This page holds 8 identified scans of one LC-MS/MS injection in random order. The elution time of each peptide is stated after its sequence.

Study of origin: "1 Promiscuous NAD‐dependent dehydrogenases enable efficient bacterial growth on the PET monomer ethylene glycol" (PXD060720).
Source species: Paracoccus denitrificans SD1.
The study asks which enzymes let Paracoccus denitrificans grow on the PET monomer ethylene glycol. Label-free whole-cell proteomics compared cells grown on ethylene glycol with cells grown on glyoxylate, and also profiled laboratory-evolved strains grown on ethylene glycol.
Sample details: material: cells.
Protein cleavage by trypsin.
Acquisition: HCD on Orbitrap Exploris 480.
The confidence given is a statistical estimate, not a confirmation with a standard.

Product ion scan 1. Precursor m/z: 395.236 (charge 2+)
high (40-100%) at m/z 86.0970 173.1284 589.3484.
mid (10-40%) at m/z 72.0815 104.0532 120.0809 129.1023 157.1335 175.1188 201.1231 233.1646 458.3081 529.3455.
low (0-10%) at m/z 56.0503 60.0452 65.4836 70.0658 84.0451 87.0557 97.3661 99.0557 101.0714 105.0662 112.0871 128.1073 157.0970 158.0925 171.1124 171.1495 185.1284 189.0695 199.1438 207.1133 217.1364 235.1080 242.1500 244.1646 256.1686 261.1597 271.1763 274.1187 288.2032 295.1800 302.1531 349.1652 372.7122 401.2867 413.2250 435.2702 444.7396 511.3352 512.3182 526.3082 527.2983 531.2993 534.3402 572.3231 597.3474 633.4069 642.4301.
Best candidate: SIMGILR (confidence 98%)
Matched peaks: 175.1188 y1; 288.2032 y2; 401.2867 y3; 458.3081 y4; 589.3484 y5; 295.1800 y5++; 201.1231 b2; 158.0925 y1-NH3; 271.1763 y2-NH3; 572.3231 y5-NH3; 597.3474 b6-H2O; 60.0452 a1; 173.1284 a2; 171.1124 int(GI); 189.0695 int(MG); 302.1531 int(IMG); 86.0970 immonium L/I; 104.0532 immonium M; 112.0871 immonium R-NH3
Recorded at 58.8 min

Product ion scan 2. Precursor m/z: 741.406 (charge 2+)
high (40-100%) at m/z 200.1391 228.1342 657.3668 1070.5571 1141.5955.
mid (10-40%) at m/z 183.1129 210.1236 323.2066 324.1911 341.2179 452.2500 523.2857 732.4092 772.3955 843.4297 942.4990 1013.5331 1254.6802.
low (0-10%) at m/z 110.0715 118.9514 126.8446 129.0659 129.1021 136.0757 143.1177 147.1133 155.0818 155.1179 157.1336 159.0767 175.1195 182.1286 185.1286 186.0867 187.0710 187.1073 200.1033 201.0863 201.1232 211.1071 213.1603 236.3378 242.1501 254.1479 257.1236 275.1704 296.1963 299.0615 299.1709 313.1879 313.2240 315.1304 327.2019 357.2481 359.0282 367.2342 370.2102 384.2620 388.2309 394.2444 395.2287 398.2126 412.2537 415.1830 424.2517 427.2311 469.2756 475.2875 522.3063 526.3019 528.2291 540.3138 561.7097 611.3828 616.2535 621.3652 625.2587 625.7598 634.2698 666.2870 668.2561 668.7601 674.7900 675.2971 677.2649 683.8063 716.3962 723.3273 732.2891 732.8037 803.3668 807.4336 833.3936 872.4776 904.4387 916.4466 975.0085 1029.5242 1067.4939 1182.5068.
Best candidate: QVLAGAVADPATAAAR (confidence 99%)
Matched peaks: 175.1195 y1; 388.2309 y4; 657.3668 y7; 772.3955 y8; 843.4297 y9; 942.4990 y10; 1013.5331 y11; 1070.5571 y12; 1141.5955 y13; 1254.6802 y14; 228.1342 b2; 341.2179 b3; 412.2537 b4; 469.2756 b5; 540.3138 b6; 210.1236 b2-H2O; 211.1071 b2-NH3; 323.2066 b3-H2O; 324.1911 b3-NH3; 394.2444 b4-H2O; 395.2287 b4-NH3; 452.2500 b5-NH3; 522.3063 b6-H2O; 523.2857 b6-NH3; 621.3652 b7-H2O; 807.4336 b9-H2O; 200.1391 a2; 313.2240 a3; 384.2620 a4; 129.0659 int(AG); 157.1336 int(LA-CO); 185.1286 int(LA); 200.1033 int(AGA); 213.1603 int(VL); 242.1501 int(LAG); 299.1709 int(AGAV); 313.1879 int(LAGA)
Probably co-isolated: DALDYAENDGTGLK, 2+, precursor 741.34. Ions: 147.1133 y1; 187.0710 b2; 415.1830 b4; 475.2875 y5; 833.3936 y8; 904.4387 y9; 1067.4939 y10
Recorded at 41.1 min

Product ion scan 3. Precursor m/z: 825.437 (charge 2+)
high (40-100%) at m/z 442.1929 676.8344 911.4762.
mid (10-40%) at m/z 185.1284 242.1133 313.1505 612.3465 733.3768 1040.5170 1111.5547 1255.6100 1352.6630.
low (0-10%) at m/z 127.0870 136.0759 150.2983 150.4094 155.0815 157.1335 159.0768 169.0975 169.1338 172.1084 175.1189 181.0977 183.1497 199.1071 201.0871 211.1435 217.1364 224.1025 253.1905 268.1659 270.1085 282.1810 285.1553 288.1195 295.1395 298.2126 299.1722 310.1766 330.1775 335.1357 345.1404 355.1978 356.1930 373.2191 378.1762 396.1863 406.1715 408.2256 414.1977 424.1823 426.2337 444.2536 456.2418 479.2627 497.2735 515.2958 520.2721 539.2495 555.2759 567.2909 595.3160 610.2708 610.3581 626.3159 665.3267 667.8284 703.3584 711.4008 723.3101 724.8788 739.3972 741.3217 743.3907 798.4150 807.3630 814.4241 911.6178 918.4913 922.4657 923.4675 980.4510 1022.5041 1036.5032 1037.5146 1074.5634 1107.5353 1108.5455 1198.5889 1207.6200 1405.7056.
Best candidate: LALPGSAEPAMPAAPTR (confidence 99%)
Matched peaks: 175.1189 y1; 373.2191 y3; 444.2536 y4; 515.2958 y5; 612.3465 y6; 743.3907 y7; 814.4241 y8; 911.4762 y9; 456.2418 y9++; 1040.5170 y10; 1111.5547 y11; 1198.5889 y12; 1255.6100 y13; 1352.6630 y14; 676.8344 y14++; 733.3768 y15++; 185.1284 b2; 298.2126 b3; 610.3581 b7; 739.3972 b8; 356.1930 y3-NH3; 595.3160 y6-NH3; 1022.5041 y10-H2O; 667.8284 y14-H2O++; 157.1335 a2; 711.4008 a8; 127.0870 int(PG-CO); 155.0815 int(PG); 159.0768 int(SA); 169.0975 int(PA); 181.0977 int(PT-H2O); 183.1497 int(LP-CO); 199.1071 int(PT); 201.0871 int(AE); 211.1435 int(LP); 224.1025 int(PGS-H2O); 242.1133 int(PGS); 268.1659 int(LPG); 270.1085 int(SAE-H2O); 282.1810 int(ALP); 288.1195 int(SAE); 313.1505 int(PGSA); 345.1404 int(GSAE); 355.1978 int(LPGS); 442.1929 int(PGSAE); 539.2495 int(PGSAEP)
Recorded at 57.2 min

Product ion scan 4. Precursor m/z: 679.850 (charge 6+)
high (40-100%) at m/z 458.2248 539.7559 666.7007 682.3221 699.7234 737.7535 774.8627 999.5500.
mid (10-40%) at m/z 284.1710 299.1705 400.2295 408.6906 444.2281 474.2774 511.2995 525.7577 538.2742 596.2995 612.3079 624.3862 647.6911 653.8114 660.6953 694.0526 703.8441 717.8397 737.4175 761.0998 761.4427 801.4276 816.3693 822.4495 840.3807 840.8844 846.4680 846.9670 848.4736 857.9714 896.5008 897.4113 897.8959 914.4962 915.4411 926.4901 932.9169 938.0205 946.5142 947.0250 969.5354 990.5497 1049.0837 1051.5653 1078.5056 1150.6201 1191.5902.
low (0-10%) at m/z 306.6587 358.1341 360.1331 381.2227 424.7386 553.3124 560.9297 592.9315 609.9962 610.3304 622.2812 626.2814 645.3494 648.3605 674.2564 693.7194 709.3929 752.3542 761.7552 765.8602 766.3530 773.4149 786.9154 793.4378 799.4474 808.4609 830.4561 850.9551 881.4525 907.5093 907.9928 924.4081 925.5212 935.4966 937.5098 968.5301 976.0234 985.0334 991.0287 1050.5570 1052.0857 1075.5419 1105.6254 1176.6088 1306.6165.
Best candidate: IAHDHGGQVYIDGANMNALVGLVRPGEIGGDVSHLNLHK (confidence 99%)
Matched peaks: 284.1710 y2; 511.2995 y4; 624.3862 y5; 761.4427 y6; 381.2227 y6++; 848.4736 y7; 424.7386 y7++; 474.2774 y8++; 1176.6088 y11; 645.3494 y12++; 786.9154 y15++; 914.4962 y17++; 609.9962 y17+++; 647.6911 y18+++; 999.5500 y19++; 666.7007 y19+++; 1049.0837 y20++; 699.7234 y20+++; 1105.6254 y21++; 737.4175 y21+++; 761.0998 y22+++; 816.3693 b8; 408.6906 b8++; 915.4411 b9; 458.2248 b9++; 1078.5056 b10; 539.7559 b10++; 1191.5902 b11; 596.2995 b11++; 1306.6165 b12; 653.8114 b12++; 682.3221 b13++; 717.8397 b14++; 774.8627 b15++; 840.3807 b16++; 897.4113 b17++; 932.9169 b18++; 622.2812 b18+++; 830.4561 y7-H2O; 990.5497 y19-H2O++; 991.0287 y19-NH3++; 765.8602 b15-H2O++; 766.3530 b15-NH3++; 924.4081 b18-NH3++; 299.1705 int(NAL); 358.1341 int(DGAN); 360.1331 int(NMN); 610.3304 y17+++ isotope; 737.7535 y21+++ isotope; 840.8844 b16++ isotope
Recorded at 85.4 min

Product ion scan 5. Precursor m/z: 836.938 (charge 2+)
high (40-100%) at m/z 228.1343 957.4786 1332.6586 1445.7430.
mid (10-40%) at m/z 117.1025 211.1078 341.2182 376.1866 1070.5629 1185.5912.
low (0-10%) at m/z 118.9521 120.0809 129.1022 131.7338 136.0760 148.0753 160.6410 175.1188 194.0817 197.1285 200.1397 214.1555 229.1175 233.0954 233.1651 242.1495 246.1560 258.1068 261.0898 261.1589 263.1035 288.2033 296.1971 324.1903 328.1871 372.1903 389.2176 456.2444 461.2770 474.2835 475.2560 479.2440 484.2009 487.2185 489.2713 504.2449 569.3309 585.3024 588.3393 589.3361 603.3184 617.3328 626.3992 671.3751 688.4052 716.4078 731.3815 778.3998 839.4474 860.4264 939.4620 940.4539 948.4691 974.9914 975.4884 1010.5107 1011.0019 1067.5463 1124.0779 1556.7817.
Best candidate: VQLFDLPEQEWLR (confidence 99%)
Matched peaks: 175.1188 y1; 288.2033 y2; 474.2835 y3; 731.3815 y5; 860.4264 y6; 957.4786 y7; 479.2440 y7++; 1185.5912 y9; 1332.6586 y10; 1445.7430 y11; 228.1343 b2; 341.2182 b3; 603.3184 b5; 939.4620 y7-H2O; 940.4539 y7-NH3; 1556.7817 y12-NH3; 778.3998 y12-H2O++; 211.1078 b2-NH3; 324.1903 b3-NH3; 585.3024 b5-H2O; 200.1397 a2; 214.1555 int(QL-CO); 229.1175 int(DL); 233.1651 int(LF-CO); 242.1495 int(QL); 258.1068 int(EQ); 261.1589 int(LF); 263.1035 int(FD); 376.1866 int(LFD); 389.2176 int(QLF); 484.2009 int(PEQE); 489.2713 int(LFDL); 504.2449 int(QLFD); 120.0809 immonium F
Recorded at 96.6 min

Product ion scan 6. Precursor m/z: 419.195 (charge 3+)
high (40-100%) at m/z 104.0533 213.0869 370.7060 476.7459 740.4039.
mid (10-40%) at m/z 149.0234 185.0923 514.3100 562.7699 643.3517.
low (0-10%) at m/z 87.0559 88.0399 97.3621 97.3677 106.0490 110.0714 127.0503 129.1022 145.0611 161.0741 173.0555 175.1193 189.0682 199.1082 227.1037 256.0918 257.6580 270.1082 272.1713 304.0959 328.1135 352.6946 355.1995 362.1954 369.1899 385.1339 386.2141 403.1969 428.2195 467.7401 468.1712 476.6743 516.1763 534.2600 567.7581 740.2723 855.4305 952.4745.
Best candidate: MGDPDPEKNPR (confidence 99%)
Matched peaks: 175.1193 y1; 272.1713 y2; 386.2141 y3; 514.3100 y4; 257.6580 y4++; 643.3517 y5; 740.4039 y6; 370.7060 y6++; 855.4305 y7; 428.2195 y7++; 476.7459 y8++; 534.2600 y9++; 562.7699 y10++; 189.0682 b2; 304.0959 b3; 516.1763 b5; 369.1899 y3-NH3; 362.1954 y6-NH3++; 467.7401 y8-H2O++; 161.0741 a2; 145.0611 int(GD-CO); 173.0555 int(GD); 185.0923 int(DP-CO); 199.1082 int(PE-CO); 213.0869 int(DP); 227.1037 int(PE); 270.1082 int(GDP); 328.1135 int(DPD); 355.1995 int(PEK); 385.1339 int(GDPD); 87.0559 immonium N; 88.0399 immonium D; 104.0533 immonium M
Recorded at 11.4 min

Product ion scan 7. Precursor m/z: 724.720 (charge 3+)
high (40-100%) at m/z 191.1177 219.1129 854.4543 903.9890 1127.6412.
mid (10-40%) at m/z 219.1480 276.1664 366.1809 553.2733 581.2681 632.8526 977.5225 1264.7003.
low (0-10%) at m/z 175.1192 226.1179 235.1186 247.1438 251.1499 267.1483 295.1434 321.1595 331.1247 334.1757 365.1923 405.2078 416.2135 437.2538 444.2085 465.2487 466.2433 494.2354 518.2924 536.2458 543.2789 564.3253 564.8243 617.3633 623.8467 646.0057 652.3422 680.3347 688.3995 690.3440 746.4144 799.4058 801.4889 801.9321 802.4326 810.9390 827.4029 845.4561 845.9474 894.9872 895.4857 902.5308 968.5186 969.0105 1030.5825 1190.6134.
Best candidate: AFFVSENLHPQTIAVIETR (confidence 99%)
Matched peaks: 175.1192 y1; 276.1664 y2; 405.2078 y3; 518.2924 y4; 617.3633 y5; 688.3995 y6; 801.4889 y7; 902.5308 y8; 1030.5825 y9; 1127.6412 y10; 564.3253 y10++; 1264.7003 y11; 632.8526 y11++; 746.4144 y13++; 810.9390 y14++; 854.4543 y15++; 903.9890 y16++; 977.5225 y17++; 219.1129 b2; 366.1809 b3; 465.2487 b4; 623.8467 y11-H2O++; 801.9321 y14-H2O++; 802.4326 y14-NH3++; 845.4561 y15-H2O++; 845.9474 y15-NH3++; 894.9872 y16-H2O++; 968.5186 y17-H2O++; 969.0105 y17-NH3++; 191.1177 a2; 437.2538 a4; 219.1480 int(FV-CO); 226.1179 int(PQ); 235.1186 int(HP); 247.1438 int(FV); 251.1499 int(LH); 267.1483 int(FF-CO); 295.1434 int(FF); 331.1247 int(SEN); 334.1757 int(FVS); 365.1923 int(NLH); 444.2085 int(SENL); 494.2354 int(ENLH); 564.8243 y10++ isotope; 895.4857 y16-H2O++ isotope
Recorded at 77.1 min

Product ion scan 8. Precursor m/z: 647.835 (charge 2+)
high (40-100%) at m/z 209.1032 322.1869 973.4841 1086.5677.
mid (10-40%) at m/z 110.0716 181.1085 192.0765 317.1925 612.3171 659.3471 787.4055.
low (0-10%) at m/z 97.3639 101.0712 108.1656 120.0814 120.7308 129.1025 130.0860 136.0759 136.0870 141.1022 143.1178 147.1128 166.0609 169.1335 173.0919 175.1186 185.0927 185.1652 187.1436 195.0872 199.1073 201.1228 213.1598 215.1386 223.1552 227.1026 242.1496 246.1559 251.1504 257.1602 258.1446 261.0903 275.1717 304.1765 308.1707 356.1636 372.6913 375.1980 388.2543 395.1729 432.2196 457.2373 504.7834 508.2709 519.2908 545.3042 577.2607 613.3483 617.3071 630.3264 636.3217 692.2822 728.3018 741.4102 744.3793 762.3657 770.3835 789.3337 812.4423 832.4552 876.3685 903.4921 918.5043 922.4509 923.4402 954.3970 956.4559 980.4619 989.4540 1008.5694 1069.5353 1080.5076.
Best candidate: AHIWQNLDAAR (confidence 99%)
Matched peaks: 175.1186 y1; 246.1559 y2; 317.1925 y3; 432.2196 y4; 545.3042 y5; 659.3471 y6; 787.4055 y7; 973.4841 y8; 1086.5677 y9; 612.3171 y10++; 209.1032 b2; 322.1869 b3; 508.2709 b4; 636.3217 b5; 770.3835 y7-NH3; 956.4559 y8-NH3; 1069.5353 y9-NH3; 304.1765 b3-H2O; 181.1085 a2; 223.1552 int(HI-CO); 251.1504 int(HI); 101.0712 immonium Q; 110.0716 immonium H
Recorded at 41.6 min